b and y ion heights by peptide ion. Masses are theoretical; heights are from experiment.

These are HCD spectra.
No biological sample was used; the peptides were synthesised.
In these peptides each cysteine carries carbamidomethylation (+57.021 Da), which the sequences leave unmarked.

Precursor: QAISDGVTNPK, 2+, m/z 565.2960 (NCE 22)
-----
moz=817.405 h=100 ann=y8
moz=615.346 h=53 ann=y6
moz=930.489 h=46 ann=y9
moz=730.373 h=35 ann=y7
moz=459.256 h=32 ann=y4
moz=200.103 h=30 ann=b2
moz=313.187 h=29 ann=b3
moz=244.166 h=28 ann=y2
moz=465.748 h=17 ann=y9++
moz=409.206 h=13 ann=y8++
moz=358.208 h=13 ann=y3
moz=558.325 h=7 ann=y5
moz=1001.526 h=6 ann=y10
moz=400.219 h=4 ann=b4
moz=515.246 h=3 ann=b5
moz=886.427 h=3 ann=b9
moz=671.336 h=2 ann=b7
moz=501.267 h=1 ann=y10++
moz=147.113 h=1 ann=y1
-----

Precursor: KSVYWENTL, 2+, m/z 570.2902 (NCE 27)
-----
moz=907.431 h=100 ann=b7
moz=793.388 h=77 ann=b6
moz=1008.479 h=75 ann=b8
moz=664.345 h=70 ann=b5
moz=233.150 h=68 ann=y2
moz=132.102 h=68 ann=y1
moz=478.266 h=66 ann=b4
moz=504.743 h=38 ann=b8++
moz=315.203 h=29 ann=b3
moz=662.314 h=13 ann=y5
moz=216.134 h=10 ann=b2
moz=347.193 h=10 ann=y3
moz=476.235 h=9 ann=y4
moz=454.219 h=8 ann=b7++
moz=397.198 h=5 ann=b6++
moz=332.676 h=4 ann=b5++
moz=825.378 h=3 ann=y6
-----

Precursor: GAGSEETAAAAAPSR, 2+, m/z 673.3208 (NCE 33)
-----
moz=643.352 h=100 ann=y7
moz=815.437 h=91 ann=y9
moz=572.315 h=78 ann=y6
moz=714.389 h=78 ann=y8
moz=359.204 h=64 ann=y3
moz=944.480 h=60 ann=y10
moz=501.278 h=56 ann=y5
moz=430.241 h=54 ann=y4
moz=1073.522 h=26 ann=y11
moz=273.119 h=12 ann=b4
moz=129.066 h=10 ann=b2
moz=186.087 h=9 ann=b3
moz=402.162 h=7 ann=b5
moz=632.252 h=7 ann=b7
moz=175.119 h=7 ann=y1
moz=703.289 h=6 ann=b8
moz=1217.576 h=6 ann=y13
moz=845.364 h=5 ann=b10
moz=531.205 h=5 ann=b6
moz=774.326 h=5 ann=b9
moz=1160.554 h=4 ann=y12
moz=916.401 h=3 ann=b11
moz=262.151 h=2 ann=y2
moz=987.438 h=2 ann=b12
moz=537.265 h=1 ann=y11++
-----

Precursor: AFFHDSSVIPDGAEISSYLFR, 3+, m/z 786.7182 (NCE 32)
-----
moz=772.399 h=100 ann=y6
moz=1004.484 h=67 ann=b9
moz=885.483 h=56 ann=y7
moz=891.400 h=51 ann=b8
moz=677.836 h=43 ann=y12++
moz=1354.664 h=42 ann=y12
moz=1014.525 h=36 ann=y8
moz=685.367 h=29 ann=y5
moz=1142.584 h=28 ann=y10
moz=792.331 h=22 ann=b7
moz=1257.611 h=21 ann=y11
moz=618.267 h=14 ann=b5
moz=705.299 h=14 ann=b6
moz=598.335 h=13 ann=y4
moz=175.119 h=12 ann=y1
moz=322.187 h=11 ann=y2
moz=435.271 h=9 ann=y3
moz=503.240 h=8 ann=b4
moz=1085.563 h=8 ann=y9
moz=1473.664 h=4 ann=b14
moz=637.296 h=3 ann=b12++
moz=734.378 h=3 ann=y13++
moz=1344.622 h=2 ann=b13
moz=672.815 h=2 ann=b13++
moz=219.113 h=1 ann=b2
moz=1216.563 h=1 ann=b11
moz=1273.585 h=1 ann=b12
moz=446.203 h=1 ann=b8++
moz=1101.536 h=1 ann=b10
-----

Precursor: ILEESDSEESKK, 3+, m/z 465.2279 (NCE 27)
-----
moz=584.254 h=100 ann=y10++
moz=640.796 h=91 ann=y11++
moz=227.175 h=26 ann=b2
moz=909.416 h=20 ann=y8
moz=519.733 h=18 ann=y9++
moz=1038.459 h=13 ann=y9
moz=455.212 h=12 ann=y8++
moz=707.357 h=10 ann=y6
moz=354.182 h=9 ann=y6++
moz=147.113 h=9 ann=y1
moz=491.282 h=8 ann=y4
moz=362.240 h=6 ann=y3
moz=620.325 h=5 ann=y5
moz=822.384 h=5 ann=y7
moz=687.320 h=4 ann=b6
moz=275.208 h=3 ann=y2
moz=1167.501 h=2 ann=y10
moz=356.218 h=2 ann=b3
-----

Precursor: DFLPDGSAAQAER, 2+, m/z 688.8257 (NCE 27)
-----
moz=501.236 h=100 ann=y10++
moz=1001.465 h=70 ann=y10
moz=263.103 h=50 ann=b2
moz=1002.453 h=28 ann=b10
moz=557.778 h=16 ann=y11++
moz=789.385 h=10 ann=y8
moz=376.187 h=8 ann=b3
moz=904.412 h=7 ann=y9
moz=645.331 h=5 ann=y6
moz=574.294 h=4 ann=y5
moz=503.257 h=3 ann=y4
moz=732.363 h=2 ann=y7
moz=375.199 h=2 ann=y3
moz=1114.549 h=1 ann=y11
moz=175.119 h=1 ann=y1
moz=304.162 h=1 ann=y2
moz=473.239 h=1 ann=b4
moz=874.394 h=1 ann=b9
moz=452.710 h=1 ann=y9++
moz=803.357 h=1 ann=b8
moz=323.169 h=1 ann=y6++
-----

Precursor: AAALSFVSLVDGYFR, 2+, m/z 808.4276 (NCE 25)
-----
moz=956.484 h=100 ann=y8
moz=869.452 h=59 ann=y7
moz=1055.552 h=55 ann=y9
moz=1289.652 h=54 ann=y11
moz=214.119 h=49 ann=b3
moz=756.367 h=34 ann=y6
moz=1202.620 h=32 ann=y10
moz=657.299 h=24 ann=y5
moz=327.203 h=19 ann=b4
moz=542.272 h=18 ann=y4
moz=561.303 h=13 ann=b6
moz=660.372 h=12 ann=b7
moz=414.235 h=11 ann=b5
moz=747.404 h=8 ann=b8
moz=322.187 h=7 ann=y2
moz=143.081 h=6 ann=b2
moz=175.119 h=4 ann=y1
moz=1402.737 h=3 ann=y12
moz=959.556 h=3 ann=b10
moz=1294.668 h=3 ann=b13
-----

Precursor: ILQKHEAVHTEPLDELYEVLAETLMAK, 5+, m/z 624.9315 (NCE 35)
-----
moz=870.949 h=100 ann=b15++
moz=927.491 h=68 ann=b16++
moz=763.402 h=62 ann=y7
moz=806.428 h=37 ann=b14++
moz=692.365 h=35 ann=y6
moz=692.373 h=35 ann=b12++
moz=876.486 h=32 ann=y8
moz=227.175 h=28 ann=b2
moz=563.322 h=20 ann=y5
moz=749.430 h=18 ann=b6
moz=147.113 h=18 ann=y1
moz=349.190 h=17 ann=y3
moz=643.846 h=15 ann=b11++
moz=1009.023 h=15 ann=b17++
moz=748.915 h=15 ann=b13++
moz=462.274 h=13 ann=y4
moz=218.150 h=13 ann=y2
moz=1073.544 h=12 ann=b18++
moz=580.969 h=11 ann=b15+++
moz=919.536 h=9 ann=b8
moz=537.954 h=8 ann=b14+++
moz=1104.597 h=6 ann=y10
moz=461.917 h=5 ann=b12+++
-----

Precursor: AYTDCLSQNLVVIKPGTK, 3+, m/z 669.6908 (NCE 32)
-----
moz=402.235 h=100 ann=y4
moz=742.482 h=76 ann=y7
moz=841.551 h=53 ann=y8
moz=235.108 h=46 ann=b2
moz=530.330 h=44 ann=y5
moz=643.414 h=37 ann=y6
moz=886.982 h=32 ann=y16++
moz=642.388 h=18 ann=y12++
moz=778.945 h=18 ann=y14++
moz=836.459 h=17 ann=y15++
moz=1068.678 h=14 ann=y10
moz=698.930 h=14 ann=y13++
moz=1283.768 h=12 ann=y12
moz=336.155 h=10 ann=b3
moz=954.635 h=10 ann=y9
moz=371.745 h=7 ann=y7++
moz=147.113 h=7 ann=y1
moz=421.279 h=7 ann=y8++
moz=1053.431 h=6 ann=b9
moz=1196.736 h=4 ann=y11
moz=305.182 h=4 ann=y3
moz=1166.515 h=4 ann=b10
moz=534.842 h=4 ann=y10++
moz=598.872 h=4 ann=y11++
moz=724.297 h=3 ann=b6
moz=939.388 h=2 ann=b8
moz=248.160 h=2 ann=y2
moz=451.182 h=2 ann=b4
moz=611.213 h=2 ann=b5
moz=1396.852 h=2 ann=y13
moz=477.821 h=2 ann=y9++
moz=968.514 h=2 ann=y17++
-----

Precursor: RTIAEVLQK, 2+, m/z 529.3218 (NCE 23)
-----
moz=147.113 h=100 ann=y1
moz=783.472 h=92 ann=b7
moz=911.531 h=76 ann=b8
moz=275.171 h=71 ann=y2
moz=670.388 h=69 ann=b6
moz=571.320 h=53 ann=b5
moz=487.324 h=37 ann=y4
moz=392.240 h=25 ann=b7++
moz=335.698 h=23 ann=b6++
moz=388.255 h=21 ann=y3
moz=456.269 h=8 ann=b8++
moz=901.535 h=7 ann=y8
moz=371.240 h=6 ann=b3
moz=442.277 h=5 ann=b4
moz=800.488 h=3 ann=y7
moz=286.164 h=3 ann=b5++
moz=687.404 h=2 ann=y6
moz=616.366 h=2 ann=y5
-----

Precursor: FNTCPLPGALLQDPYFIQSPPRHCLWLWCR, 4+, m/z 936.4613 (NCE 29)
-----
moz=1158.569 h=100 ann=y17++
moz=1004.170 h=33 ann=y24+++
moz=1216.083 h=28 ann=y18++
moz=898.435 h=28 ann=y13++
moz=954.977 h=25 ann=y14++
moz=1028.511 h=23 ann=y15++
moz=834.406 h=22 ann=y12++
moz=790.890 h=21 ann=y11++
moz=1280.112 h=20 ann=y19++
moz=733.334 h=17 ann=b6
moz=262.119 h=16 ann=b2
moz=772.715 h=15 ann=y17+++
moz=958.445 h=15 ann=b9
moz=1071.529 h=15 ann=b10
moz=1110.043 h=13 ann=y16++
moz=1336.654 h=12 ann=y20++
moz=523.197 h=10 ann=b4
moz=363.166 h=10 ann=b3
moz=261.118 h=6 ann=y3++
moz=1184.613 h=6 ann=b11
moz=1505.752 h=6 ann=y24++
moz=1074.872 h=5 ann=b27+++
moz=887.408 h=4 ann=b8
moz=1074.216 h=4 ann=y26+++
moz=175.119 h=4 ann=y1
moz=1427.699 h=4 ann=b13
moz=1393.196 h=3 ann=y21++
moz=1127.560 h=3 ann=y27+++
moz=1428.715 h=3 ann=y22++
moz=1230.566 h=2 ann=y8
moz=620.250 h=2 ann=b5
moz=1457.226 h=2 ann=y23++
moz=1312.672 h=2 ann=b12
moz=891.439 h=2 ann=y20+++
moz=742.364 h=2 ann=y10++
moz=820.392 h=2 ann=y5
moz=1041.865 h=2 ann=y25+++
moz=686.010 h=2 ann=y15+++
moz=634.313 h=1 ann=y4
moz=811.058 h=1 ann=y18+++
moz=830.387 h=1 ann=b7
-----

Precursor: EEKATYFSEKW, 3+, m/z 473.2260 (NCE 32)
-----
moz=549.267 h=100 ann=y4
moz=333.192 h=63 ann=y2
moz=696.335 h=45 ann=y5
moz=559.272 h=22 ann=b5
moz=462.235 h=17 ann=y3
moz=205.097 h=15 ann=y1
moz=722.336 h=13 ann=b6
moz=458.225 h=9 ann=b4
moz=348.671 h=8 ann=y5++
moz=275.137 h=8 ann=y4++
moz=859.398 h=4 ann=y6
-----